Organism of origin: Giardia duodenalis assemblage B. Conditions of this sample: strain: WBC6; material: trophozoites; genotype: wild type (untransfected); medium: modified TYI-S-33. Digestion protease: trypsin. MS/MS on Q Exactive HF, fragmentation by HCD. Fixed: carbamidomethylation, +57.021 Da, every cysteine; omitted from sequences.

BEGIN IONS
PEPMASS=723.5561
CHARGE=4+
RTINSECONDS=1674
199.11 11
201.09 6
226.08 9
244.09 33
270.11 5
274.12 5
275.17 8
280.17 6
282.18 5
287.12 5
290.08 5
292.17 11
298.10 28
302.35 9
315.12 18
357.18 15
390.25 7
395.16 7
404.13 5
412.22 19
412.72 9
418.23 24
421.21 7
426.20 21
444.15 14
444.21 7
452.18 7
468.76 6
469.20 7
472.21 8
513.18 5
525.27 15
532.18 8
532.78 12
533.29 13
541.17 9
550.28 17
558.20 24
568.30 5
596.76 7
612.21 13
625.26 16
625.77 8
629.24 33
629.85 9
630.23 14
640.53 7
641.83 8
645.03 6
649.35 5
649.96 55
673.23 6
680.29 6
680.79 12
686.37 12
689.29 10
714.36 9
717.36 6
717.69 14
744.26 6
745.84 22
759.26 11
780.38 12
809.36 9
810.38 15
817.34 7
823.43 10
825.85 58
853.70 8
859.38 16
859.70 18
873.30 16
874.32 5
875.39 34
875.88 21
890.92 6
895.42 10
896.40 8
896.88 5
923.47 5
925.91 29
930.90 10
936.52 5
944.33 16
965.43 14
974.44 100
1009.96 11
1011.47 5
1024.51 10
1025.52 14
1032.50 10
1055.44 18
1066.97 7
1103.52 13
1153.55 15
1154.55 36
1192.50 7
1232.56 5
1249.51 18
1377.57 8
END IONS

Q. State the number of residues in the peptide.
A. A total of 25 residues.

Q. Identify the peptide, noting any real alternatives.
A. {"EADPGCENAPTVCLQGHCDMVCSKR": "firm"}

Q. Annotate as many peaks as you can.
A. 390.25 y3, 550.28 y4, 649.35 y5, 780.38 y6, 895.42 y7, 1055.44 y8, 1192.50 y9, 596.76 y9++, 1249.51 y10, 625.26 y10++, 1377.57 y11, 689.29 y11++, 745.84 y12++, 825.85 y13++, 875.39 y14++, 925.91 y15++, 974.44 y16++, 649.96 y16+++, 1009.96 y17++, 1066.97 y18++, 859.38 y22+++, 201.09 b2, 759.26 b7, 873.30 b8, 944.33 b9, 680.29 y11-H2O++, 680.79 y11-NH3++, 817.34 y13-NH3++, 965.43 y16-H2O++, 298.10 b3-H2O, 395.16 b4-H2O, 452.18 b5-H2O, 612.21 b6-H2O, 199.11 PT internal, 226.08 EN-H2O internal, 244.09 EN internal, 270.11 DPG internal, 274.12 CL internal, 290.08 CE internal, 404.13 CEN internal, 444.15 PGCE internal, 558.20 PGCEN internal, 629.24 PGCENA internal

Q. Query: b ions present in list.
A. b2, b7, b8 and b9.

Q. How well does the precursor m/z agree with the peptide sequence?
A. Error in ppm: +1.0 (calculated m/z 723.5554).

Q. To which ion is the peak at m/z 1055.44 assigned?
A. The ion observed at m/z 1055.44 is y8. It represents the last 8 residues (CDMVCSKR), charge 1+.